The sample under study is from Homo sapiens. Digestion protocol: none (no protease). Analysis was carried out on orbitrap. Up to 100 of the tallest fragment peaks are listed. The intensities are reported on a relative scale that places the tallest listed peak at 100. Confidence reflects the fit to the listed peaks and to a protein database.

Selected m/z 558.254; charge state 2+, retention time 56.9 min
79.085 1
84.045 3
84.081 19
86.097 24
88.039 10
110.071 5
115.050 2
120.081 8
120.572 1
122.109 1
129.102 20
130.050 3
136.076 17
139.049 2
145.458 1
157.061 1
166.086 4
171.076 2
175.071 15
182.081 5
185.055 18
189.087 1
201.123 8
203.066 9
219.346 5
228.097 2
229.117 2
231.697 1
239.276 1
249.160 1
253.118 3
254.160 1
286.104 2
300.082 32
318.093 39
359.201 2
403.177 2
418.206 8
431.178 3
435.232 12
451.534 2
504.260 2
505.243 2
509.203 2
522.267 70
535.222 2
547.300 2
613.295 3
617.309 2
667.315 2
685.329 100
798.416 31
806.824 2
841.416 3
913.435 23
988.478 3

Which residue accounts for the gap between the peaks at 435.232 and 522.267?
With a residue mass of 87.032, serine (S) matches the gap of 87.035.

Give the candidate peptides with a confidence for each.
  DSDLYSPRY [secure]

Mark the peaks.
685.329 is y5 | 522.267 is y4 | 318.093 is b3 | 300.082 is b3-H2O | 798.416 is y6 | 86.097 is immonium L/I | 913.435 is y7 | 185.055 is b2-H2O | 136.076 is immonium Y | 175.071 is a2 | 435.232 is y3 | 88.039 is a1 | 203.066 is b2 | 201.123 is int. DL-CO | 418.206 is y3-NH3 | 182.081 is y1 | 431.178 is b4 | 667.315 is y5-H2O | 229.117 is int. DL | 504.260 is y4-H2O | 505.243 is y4-NH3 | 254.160 is int. PR

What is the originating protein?
Sorbin and SH3 domain-containing protein 1 (SORBS1, Q9BX66), residues 456 to 464.